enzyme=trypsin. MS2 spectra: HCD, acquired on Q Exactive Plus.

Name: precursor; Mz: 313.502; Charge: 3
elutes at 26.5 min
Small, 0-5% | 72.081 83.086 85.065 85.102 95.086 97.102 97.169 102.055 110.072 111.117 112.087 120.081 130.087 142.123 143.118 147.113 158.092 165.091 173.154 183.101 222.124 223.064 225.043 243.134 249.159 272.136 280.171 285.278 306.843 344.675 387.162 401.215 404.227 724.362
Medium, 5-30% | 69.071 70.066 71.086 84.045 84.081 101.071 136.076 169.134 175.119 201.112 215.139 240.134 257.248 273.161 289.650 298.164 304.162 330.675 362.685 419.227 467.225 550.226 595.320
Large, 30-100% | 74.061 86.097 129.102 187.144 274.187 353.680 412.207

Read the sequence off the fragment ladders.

From precursor m/z 313.502 and charge 3+, the neutral mass comes to 937.484 Da.

y ladder (C-terminus first), start = water + proton (19.018):
y1 175.119: +156.101 = R
y2 304.162: +129.043 = E
y3 467.225: +163.063 = Y
y4 595.320: +128.095 = K
y5 724.362: +129.042 = E
Last y -> MH+ (whole peptide): 214.13 = a gap that fits L/I + T (order open)

Together the steps give [gap 214.13]EKYER, with each open stretch written as its mass.

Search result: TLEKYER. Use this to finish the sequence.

Gap 214.13 -> TL (214.132)
Peptide mass: 937.487 Da (calculated).

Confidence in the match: near certain, 99%
Identified fragments: 175.119 (y1 +R), 304.162 (y2 +E), 467.225 (y3 +Y), 595.320 (y4 +K), 298.164 (y4^2), 724.362 (y5 +E), 362.685 (y5^2), 419.227 (y6^2 +L), 215.139 (b2 +TL), 158.092 (y1-NH3), 289.650 (y4-NH3^2), 353.680 (y5-H2O^2), 74.061 (a1), 187.144 (a2), 243.134 (LE internal), 84.045 (imm E-H2O), 84.081 (imm K-NH3), 86.097 (imm L/I), 102.055 (imm E), 112.087 (imm R-NH3), 136.076 (imm Y)